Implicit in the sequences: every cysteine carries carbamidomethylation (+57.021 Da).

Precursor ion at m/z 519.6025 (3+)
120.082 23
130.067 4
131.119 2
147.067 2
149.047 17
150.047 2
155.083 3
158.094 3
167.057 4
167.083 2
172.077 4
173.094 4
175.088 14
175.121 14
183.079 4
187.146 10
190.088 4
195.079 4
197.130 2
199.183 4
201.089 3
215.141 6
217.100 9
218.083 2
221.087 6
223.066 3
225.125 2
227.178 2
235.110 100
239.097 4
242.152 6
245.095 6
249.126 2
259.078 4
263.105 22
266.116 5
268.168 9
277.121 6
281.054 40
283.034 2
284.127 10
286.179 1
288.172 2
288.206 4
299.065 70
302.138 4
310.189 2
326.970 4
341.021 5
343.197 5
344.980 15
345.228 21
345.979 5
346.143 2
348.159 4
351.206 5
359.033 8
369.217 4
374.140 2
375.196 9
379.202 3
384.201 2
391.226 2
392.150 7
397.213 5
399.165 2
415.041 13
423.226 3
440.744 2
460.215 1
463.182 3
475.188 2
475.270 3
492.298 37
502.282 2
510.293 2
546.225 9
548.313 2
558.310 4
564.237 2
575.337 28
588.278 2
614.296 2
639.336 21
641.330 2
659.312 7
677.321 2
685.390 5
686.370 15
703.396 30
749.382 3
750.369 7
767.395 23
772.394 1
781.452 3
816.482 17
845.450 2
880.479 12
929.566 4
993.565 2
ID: DFEATLLQM[+15.9949]FGLR
Est. probability: 99%
Modifications: oxidation on M9 | Monoisotopic mass: 1555.7705 Da | Intensity explained: 53% | Cleavages seen: 11 of 12 | From protein: Bone morphogenetic protein 4 (BMP4, P12644) | Location: 56-68 | Taxon: Homo sapiens | Precursor neutral mass: 1555.786 Da | Order taken from the database: D1-F2
Identified fragments:
120.082 → immonium F
158.094 → y1-NH3
175.121 → y1
235.110 → a2
245.095 → b2-H2O
263.105 → b2
268.168 → internal ATL-H2O
284.127 → internal EAT-H2O
286.179 → internal ATL
288.206 → y2
302.138 → internal EAT
345.228 → y3
348.159 → internal FEA
374.140 → b3-H2O
384.201 → y6++
392.150 → b3
440.744 → y7++
463.182 → b4
475.270 → y4-NH3
492.298 → y4
546.225 → b5-H2O
564.237 → b5
575.337 → y5-CH4SO
639.336 → y5
659.312 → b6-H2O
677.321 → b6
703.396 → y6-CH4SO
750.369 → y6-NH3
767.395 → y6
772.394 → b7-H2O
816.482 → y7-CH4SO
880.479 → y7
929.566 → y8-CH4SO
993.565 → y8

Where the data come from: Sample source (organism): Homo sapiens. Protease: trypsin. For these spectra the fragmentation method was HCD.